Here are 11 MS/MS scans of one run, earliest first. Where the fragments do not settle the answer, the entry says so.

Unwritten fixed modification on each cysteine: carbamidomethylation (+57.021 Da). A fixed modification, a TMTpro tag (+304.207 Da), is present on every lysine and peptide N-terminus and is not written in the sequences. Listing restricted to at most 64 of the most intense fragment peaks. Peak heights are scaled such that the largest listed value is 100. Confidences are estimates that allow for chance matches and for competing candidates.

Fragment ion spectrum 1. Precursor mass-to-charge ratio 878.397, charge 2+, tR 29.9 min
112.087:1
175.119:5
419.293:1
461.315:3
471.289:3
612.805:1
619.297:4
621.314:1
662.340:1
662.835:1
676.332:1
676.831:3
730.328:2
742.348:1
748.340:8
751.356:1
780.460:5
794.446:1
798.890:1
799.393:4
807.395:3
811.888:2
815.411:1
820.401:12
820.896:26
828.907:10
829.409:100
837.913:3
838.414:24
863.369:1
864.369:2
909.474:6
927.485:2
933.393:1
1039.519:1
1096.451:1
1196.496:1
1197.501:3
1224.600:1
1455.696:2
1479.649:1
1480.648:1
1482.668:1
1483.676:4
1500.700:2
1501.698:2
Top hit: RTYS[Phospho]DEANQMR isolated at M+1 - weak, 55%; or RT[Phospho]YSDEANQMR isolated at M+1 - weak, 40%
Organism: Homo sapiens
What each peak is (best match): 829.409 [prec-98^2+i]; 828.907 [prec-98^2]; 748.340 [y6]; 909.474 [b5-98]; 175.119 [y1]; 619.297 [y5]; 1197.501 [y10-98+i]; 676.831 [b9-98^2+i]; 461.315 [b1]; 730.328 [y6-18]; 864.369 [y7+i]; 794.446 [b4-98]; 112.087 [Imm-R-17]; 1196.496 [y10-98]; 676.332 [b9-98^2]; 863.369 [y7]

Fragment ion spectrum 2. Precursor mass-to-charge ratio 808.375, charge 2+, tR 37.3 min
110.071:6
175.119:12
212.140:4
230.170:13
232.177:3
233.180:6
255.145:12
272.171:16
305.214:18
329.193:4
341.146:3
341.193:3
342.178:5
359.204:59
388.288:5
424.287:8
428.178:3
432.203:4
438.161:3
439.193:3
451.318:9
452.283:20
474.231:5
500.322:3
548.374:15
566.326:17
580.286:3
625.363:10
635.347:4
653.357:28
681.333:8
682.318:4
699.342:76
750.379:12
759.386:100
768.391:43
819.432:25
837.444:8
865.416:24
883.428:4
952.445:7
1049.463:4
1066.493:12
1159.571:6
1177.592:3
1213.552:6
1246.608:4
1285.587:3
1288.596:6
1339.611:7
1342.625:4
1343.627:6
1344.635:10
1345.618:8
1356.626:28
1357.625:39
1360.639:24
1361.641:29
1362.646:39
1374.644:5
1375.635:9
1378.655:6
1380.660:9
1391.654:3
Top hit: FNSPS[Phospho]PQDSPR - very strong, 98%
Organism: Homo sapiens
What each peak is: 759.386 [prec-98^2]; 699.342 [y6]; 359.204 [y3]; 653.357 [b3]; 819.432 [b5-98]; 865.416 [y8-98]; 452.283 [b1]; 305.214 [cleaved tag]; 566.326 [b2]; 272.171 [y2]; 175.119 [y1]; 1066.493 [y10-98]; 255.145 [y2-17]; 625.363 [a3]; 424.287 [a1]; 681.333 [y6-18]; 952.445 [y9-98]; 1159.571 [b8-98]; 474.231 [y4]; 342.178 [y3-17]; 635.347 [b3-18]; 1246.608 [b9-98]; 682.318 [y6-17]; 428.178 [internal PQDS]; 341.146 [internal PQD]; 341.193 [y3-18]

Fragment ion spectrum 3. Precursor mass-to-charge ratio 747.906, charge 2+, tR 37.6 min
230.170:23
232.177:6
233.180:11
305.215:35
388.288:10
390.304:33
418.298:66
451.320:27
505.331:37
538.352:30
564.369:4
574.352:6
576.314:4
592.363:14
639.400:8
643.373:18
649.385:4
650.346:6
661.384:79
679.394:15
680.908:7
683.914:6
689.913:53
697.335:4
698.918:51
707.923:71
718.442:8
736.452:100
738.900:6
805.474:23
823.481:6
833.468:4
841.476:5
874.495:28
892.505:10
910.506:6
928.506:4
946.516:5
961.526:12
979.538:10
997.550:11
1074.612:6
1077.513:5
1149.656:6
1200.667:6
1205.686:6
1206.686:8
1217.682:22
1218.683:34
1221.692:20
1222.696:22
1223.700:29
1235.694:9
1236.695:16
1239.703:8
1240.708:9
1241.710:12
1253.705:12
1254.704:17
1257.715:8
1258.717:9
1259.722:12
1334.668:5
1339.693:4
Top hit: ISSS[Phospho]PTSK - very strong, 98%
Organism: Homo sapiens
What each peak is: 736.452 [y4]; 661.384 [b4-98]; 418.298 [b1]; 698.918 [prec-98^2]; 505.331 [b2]; 305.215 [cleaved tag]; 390.304 [a1]; 538.352 [y2]; 451.320 [y1]; 805.474 [y5-98]; 592.363 [b3]; 979.538 [y7-98]; 892.505 [y6-98]; 718.442 [y4-18]; 639.400 [y3]; 738.900 [prec-18^2]; 574.352 [b3-18]; 946.516 [b7-98]; 1077.513 [y7]; 564.369 [a3]

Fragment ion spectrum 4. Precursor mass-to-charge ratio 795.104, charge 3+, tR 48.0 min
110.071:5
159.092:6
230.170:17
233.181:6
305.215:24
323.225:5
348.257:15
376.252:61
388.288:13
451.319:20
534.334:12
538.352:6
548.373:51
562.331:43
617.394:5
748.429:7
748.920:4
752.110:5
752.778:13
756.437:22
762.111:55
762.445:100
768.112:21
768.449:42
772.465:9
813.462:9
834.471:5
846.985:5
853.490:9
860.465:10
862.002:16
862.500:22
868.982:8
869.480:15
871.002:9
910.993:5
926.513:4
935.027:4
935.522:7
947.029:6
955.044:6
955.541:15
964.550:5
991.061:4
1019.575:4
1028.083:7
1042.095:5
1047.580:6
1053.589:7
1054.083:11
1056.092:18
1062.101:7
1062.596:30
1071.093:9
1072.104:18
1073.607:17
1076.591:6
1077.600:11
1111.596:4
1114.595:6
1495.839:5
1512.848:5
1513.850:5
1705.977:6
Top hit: AWPLPSSSRPQRS[Phospho]PK isolated at M+1 - strong, 95%
Organism: Homo sapiens
What each peak is: 762.445 [prec-98^3+i]; 376.252 [b1]; 762.111 [prec-98^3]; 548.373 [y2]; 562.331 [b2]; 305.215 [cleaved tag]; 862.500 [y13-98^2+i]; 451.319 [y1]; 862.002 [y13-98^2]; 869.480 [b13-98^2+i]; 348.257 [a1]; 955.541 [y14-98^2+i]; 534.334 [a2]; 772.465 [b4]; 868.982 [b13-98^2]; 159.092 [Imm-W]; 955.044 [y14-98^2]; 834.471 [b12^2]; 617.394 [y3-98]; 1513.850 [y11-98+i]; 1512.848 [y11-98]; 910.993 [y13^2]

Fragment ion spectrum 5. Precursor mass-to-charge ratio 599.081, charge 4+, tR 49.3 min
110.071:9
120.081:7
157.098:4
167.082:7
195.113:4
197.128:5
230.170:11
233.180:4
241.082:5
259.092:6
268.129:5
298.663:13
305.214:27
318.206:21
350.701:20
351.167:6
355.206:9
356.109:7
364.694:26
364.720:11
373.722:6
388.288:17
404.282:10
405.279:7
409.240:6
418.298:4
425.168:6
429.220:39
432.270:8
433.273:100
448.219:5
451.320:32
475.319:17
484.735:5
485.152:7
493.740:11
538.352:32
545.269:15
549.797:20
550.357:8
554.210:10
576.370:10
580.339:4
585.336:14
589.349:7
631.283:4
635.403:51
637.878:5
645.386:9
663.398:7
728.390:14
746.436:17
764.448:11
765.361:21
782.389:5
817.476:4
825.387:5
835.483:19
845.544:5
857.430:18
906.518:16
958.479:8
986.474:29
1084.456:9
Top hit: VATSTAAPPPPSS[Phospho]PLPSK - moderate, 75%; or VATSTAAPPPPS[Phospho]SPLPSK - very weak, 20%
Organism: Homo sapiens
What each peak is (best match): 635.403 [y3]; 451.320 [y1]; 538.352 [y2]; 305.214 [cleaved tag]; 318.206 [y3^2]; 835.483 [b6]; 475.319 [b2]; 746.436 [b5-18]; 906.518 [b7]; 764.448 [b5]; 576.370 [b3]; 404.282 [b1]; 645.386 [b4-18]; 663.398 [b4]; 845.544 [y5]; 817.476 [b6-18]

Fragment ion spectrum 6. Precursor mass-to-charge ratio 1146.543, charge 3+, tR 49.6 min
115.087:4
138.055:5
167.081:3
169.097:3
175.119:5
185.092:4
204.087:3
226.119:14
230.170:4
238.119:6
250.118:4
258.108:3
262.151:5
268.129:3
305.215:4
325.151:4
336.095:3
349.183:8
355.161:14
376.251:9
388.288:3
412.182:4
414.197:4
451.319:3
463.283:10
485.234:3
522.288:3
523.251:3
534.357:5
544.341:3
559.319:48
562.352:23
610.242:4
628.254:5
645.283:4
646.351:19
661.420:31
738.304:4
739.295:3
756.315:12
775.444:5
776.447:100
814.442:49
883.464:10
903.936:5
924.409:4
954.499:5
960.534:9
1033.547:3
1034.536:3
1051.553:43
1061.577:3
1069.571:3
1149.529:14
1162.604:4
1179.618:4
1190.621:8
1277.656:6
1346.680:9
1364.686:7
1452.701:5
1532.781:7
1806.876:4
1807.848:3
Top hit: ASVVDPSTESSPAPQEGSEQPAS[Phospho]PASPLSSR isolated at M+1 - very strong, 99%
Organism: Homo sapiens
What each peak is: 776.447 [b5]; 814.442 [y8]; 559.319 [y5]; 1051.553 [y11-98]; 661.420 [b4]; 562.352 [b3]; 646.351 [y6]; 226.119 [internal PQ]; 355.161 [internal PQE]; 1149.529 [y11]; 463.283 [b2]; 883.464 [y9-98]; 376.251 [b1]; 1346.680 [b11-18]; 960.534 [b7]; 349.183 [y3]; 1190.621 [b9]; 1364.686 [b11]; 1532.781 [b13]; 1277.656 [b10]; 1452.701 [y15-98]; 262.151 [y2]; 903.936 [y18-98^2]; 175.119 [y1]; 628.254 [internal PQEGSE]; 534.357 [a3]; 954.499 [y10-98]; 305.215 [cleaved tag]; 412.182 [internal PQEG]; 185.092 [internal PS]; 1179.618 [y12-98]; 1806.876 [y18-98]; 169.097 [internal PA]; 523.251 [internal PAPQE]; 544.341 [b3-18]; 167.081 [internal PS-18]; 258.108 [internal QE]; 1061.577 [b8]; 336.095 [internal PAS[Phospho]]

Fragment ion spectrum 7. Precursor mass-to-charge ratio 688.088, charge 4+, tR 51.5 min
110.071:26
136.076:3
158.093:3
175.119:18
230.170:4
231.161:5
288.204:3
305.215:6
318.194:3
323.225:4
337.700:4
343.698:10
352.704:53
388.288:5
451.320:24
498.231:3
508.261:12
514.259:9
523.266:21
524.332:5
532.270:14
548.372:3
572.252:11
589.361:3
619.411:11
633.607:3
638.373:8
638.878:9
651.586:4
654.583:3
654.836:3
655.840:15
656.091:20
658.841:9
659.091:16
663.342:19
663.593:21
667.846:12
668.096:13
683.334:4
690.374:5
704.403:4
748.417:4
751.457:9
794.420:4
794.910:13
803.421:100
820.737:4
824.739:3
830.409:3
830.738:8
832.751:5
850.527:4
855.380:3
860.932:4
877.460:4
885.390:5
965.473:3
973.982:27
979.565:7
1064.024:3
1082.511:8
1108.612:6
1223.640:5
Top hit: RSSS[Phospho]PEDPERDEEVLNHVLR isolated at M+1 - very strong, 98%
Organism: Homo sapiens
What each peak is: 803.421 [y13^2]; 352.704 [b4-98^2]; 973.982 [y16^2]; 110.071 [Imm-H]; 663.593 [prec-98^4+i]; 523.266 [b7-98^2]; 663.342 [prec-98^4]; 175.119 [y1]; 794.910 [y13-17^2]; 572.252 [b7^2]; 751.457 [y6]; 638.373 [y5]; 979.565 [y8]; 305.215 [cleaved tag]; 1108.612 [y9]; 524.332 [y4]; 231.161 [b1^2]; 690.374 [y11^2]; 1223.640 [y10]; 885.390 [b12^2]; 850.527 [y7]; 683.334 [prec-18^4]; 860.932 [y14^2]; 794.420 [y13-18^2]; 704.403 [b4-98]; 318.194 [b3^2]; 965.473 [y16-17^2]; 288.204 [y2]; 158.093 [y1-17]; 1064.024 [b16-98^2]; 498.231 [internal DPER]; 633.607 [b13^3]

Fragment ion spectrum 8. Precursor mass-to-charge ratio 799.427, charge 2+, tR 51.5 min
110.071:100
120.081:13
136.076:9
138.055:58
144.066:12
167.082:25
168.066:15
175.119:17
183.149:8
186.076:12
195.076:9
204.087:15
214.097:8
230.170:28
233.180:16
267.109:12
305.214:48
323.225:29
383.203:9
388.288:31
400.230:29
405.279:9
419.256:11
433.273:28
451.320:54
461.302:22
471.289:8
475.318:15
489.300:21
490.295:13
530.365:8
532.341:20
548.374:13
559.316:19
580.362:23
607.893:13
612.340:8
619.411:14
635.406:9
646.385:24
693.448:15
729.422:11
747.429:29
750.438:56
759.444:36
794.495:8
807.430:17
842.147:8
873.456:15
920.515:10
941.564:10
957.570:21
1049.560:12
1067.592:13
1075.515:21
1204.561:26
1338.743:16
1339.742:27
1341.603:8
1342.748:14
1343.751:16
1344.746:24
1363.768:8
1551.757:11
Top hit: QGS[Phospho]FTIEK - very strong, 99%
Organism: Homo sapiens
What each peak is: 750.438 [prec-98^2]; 451.320 [y1]; 305.214 [cleaved tag]; 433.273 [b1]; 580.362 [y2]; 559.316 [b3-98]; 807.430 [b5-98]; 693.448 [y3]; 490.295 [b2]; 120.081 [Imm-F]; 1049.560 [b7-98]; 920.515 [b6-98]; 941.564 [y5]; 405.279 [a1]; 794.495 [y4]; 471.289 [y5^2]

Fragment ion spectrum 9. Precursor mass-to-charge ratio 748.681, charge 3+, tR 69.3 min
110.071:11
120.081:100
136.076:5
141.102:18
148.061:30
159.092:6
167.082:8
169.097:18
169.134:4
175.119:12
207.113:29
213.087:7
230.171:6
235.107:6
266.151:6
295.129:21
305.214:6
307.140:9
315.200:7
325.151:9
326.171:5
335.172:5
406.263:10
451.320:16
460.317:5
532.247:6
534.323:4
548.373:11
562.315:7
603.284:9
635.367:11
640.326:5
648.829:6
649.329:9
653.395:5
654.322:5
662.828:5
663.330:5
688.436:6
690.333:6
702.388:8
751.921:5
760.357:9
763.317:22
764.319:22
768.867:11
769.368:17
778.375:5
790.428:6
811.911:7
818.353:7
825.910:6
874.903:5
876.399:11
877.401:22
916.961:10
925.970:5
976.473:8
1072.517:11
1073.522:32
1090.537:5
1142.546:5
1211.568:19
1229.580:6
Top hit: TSS[Phospho]LDNEGPHPDLLSFE isolated at M+2 - weak, 50%; or TS[Phospho]SLDNEGPHPDLLSFE isolated at M+2 - weak, 45%
Organism: Homo sapiens
What each peak is (best match): 120.081 [Imm-F]; 148.061 [y1]; 295.129 [y2]; 769.368 [b12-98^2+i]; 110.071 [Imm-H]; 768.867 [b12-98^2]; 406.263 [b1]; 562.315 [b3-98]; 305.214 [cleaved tag]; 790.428 [b5-98]; 663.330 [b10-98^2+i]; 326.171 [internal PDL]; 1090.537 [b8-98]; 662.828 [b10-98^2]

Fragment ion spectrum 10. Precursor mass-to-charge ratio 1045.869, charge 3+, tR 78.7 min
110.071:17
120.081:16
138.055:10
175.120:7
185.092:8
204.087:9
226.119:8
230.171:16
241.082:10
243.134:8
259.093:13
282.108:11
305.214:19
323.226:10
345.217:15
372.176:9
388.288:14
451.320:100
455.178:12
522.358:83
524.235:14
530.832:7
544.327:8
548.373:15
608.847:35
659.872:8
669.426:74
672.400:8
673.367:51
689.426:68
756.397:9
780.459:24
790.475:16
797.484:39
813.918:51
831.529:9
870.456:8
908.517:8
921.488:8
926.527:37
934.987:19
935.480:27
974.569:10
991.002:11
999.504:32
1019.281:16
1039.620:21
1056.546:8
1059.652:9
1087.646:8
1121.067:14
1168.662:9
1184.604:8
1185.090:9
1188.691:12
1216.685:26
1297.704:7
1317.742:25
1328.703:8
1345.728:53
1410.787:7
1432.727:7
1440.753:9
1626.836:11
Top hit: RIDTPSLEEPS[Phospho]DLEELEQFAK isolated at M+1 - very strong, 99%
Organism: Homo sapiens
What each peak is: 451.320 [y1]; 522.358 [y2]; 669.426 [y3]; 689.426 [b3]; 1345.728 [b9]; 673.367 [b9^2]; 813.918 [b12-98^2]; 797.484 [y4]; 926.527 [y5]; 608.847 [b8^2]; 999.504 [b15-98^2]; 1216.685 [b8]; 1317.742 [a9]; 780.459 [y4-17]; 1039.620 [y6]; 305.214 [cleaved tag]; 934.987 [b14-98^2]; 790.475 [b4]; 120.081 [Imm-F]; 345.217 [b3^2]; 259.093 [internal EE]; 1188.691 [a8]; 1626.836 [b12-98]; 974.569 [b6]; 241.082 [internal EE-18]; 372.176 [internal LEE]; 1168.662 [y7]; 1059.652 [a7]; 870.456 [b13-98^2]; 1184.604 [b18-98^2]; 672.400 [b3-17]; 243.134 [internal LE]; 185.092 [internal PS]; 544.327 [b7^2]; 1328.703 [b9-17]; 1087.646 [b7]; 908.517 [y5-18]; 1297.704 [y8]; 1410.787 [y9]

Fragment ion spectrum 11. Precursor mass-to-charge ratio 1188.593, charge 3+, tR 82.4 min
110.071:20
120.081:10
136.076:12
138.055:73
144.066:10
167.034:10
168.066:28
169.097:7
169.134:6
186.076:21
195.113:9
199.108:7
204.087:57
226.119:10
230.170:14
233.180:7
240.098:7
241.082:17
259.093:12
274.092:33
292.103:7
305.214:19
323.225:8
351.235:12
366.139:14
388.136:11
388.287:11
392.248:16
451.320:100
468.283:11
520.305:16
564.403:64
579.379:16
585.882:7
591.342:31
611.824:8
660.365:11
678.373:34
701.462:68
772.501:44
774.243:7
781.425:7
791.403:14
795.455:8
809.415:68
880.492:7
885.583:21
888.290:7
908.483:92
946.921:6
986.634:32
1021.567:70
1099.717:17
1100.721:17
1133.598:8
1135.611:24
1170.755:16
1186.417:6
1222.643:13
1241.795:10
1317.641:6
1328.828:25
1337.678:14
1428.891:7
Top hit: SQASMVINSDT[Phospho]DDEEEVSAALTLAHLK isolated at M+1 - strong, 90%; or SQASMVINSDTDDEEEVS[Phospho]AALTLAHLK isolated at M+1 - very weak, 5%
Organism: Homo sapiens
What each peak is (best match): 451.320 [y1]; 908.483 [b6]; 1021.567 [b7]; 701.462 [y3]; 809.415 [b5]; 564.403 [y2]; 772.501 [y4]; 678.373 [b4]; 986.634 [y6]; 591.342 [b3]; 1328.828 [y10]; 1135.611 [b8]; 885.583 [y5]; 110.071 [Imm-H]; 305.214 [cleaved tag]; 1100.721 [y7+i]; 241.082 [internal EE-18]; 1099.717 [y7]; 520.305 [b2]; 392.248 [b1]; 1170.755 [y8]; 791.403 [b5-18]; 1337.678 [b10]; 1222.643 [b9]; 351.235 [y3^2]; 259.093 [internal EE]; 388.136 [internal EEE]; 660.365 [b4-18]; 1241.795 [y9]; 585.882 [y8^2]; 880.492 [a6]; 781.425 [a5]

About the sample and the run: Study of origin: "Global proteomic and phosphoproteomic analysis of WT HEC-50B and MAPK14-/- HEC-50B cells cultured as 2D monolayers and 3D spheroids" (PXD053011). Species of origin: Homo sapiens. The sample: strain: HEC-50B; material: cells; time: 12 days culture; extract: phosphopeptides (Fe-NTA enrichment); mixed conditions: wild type and MAPK14 knockout, 2D monolayer and 3D spheroid; fraction: 4. Peptides were produced with trypsin as the protease. Instrument: Orbitrap Exploris 480; fragmentation: HCD.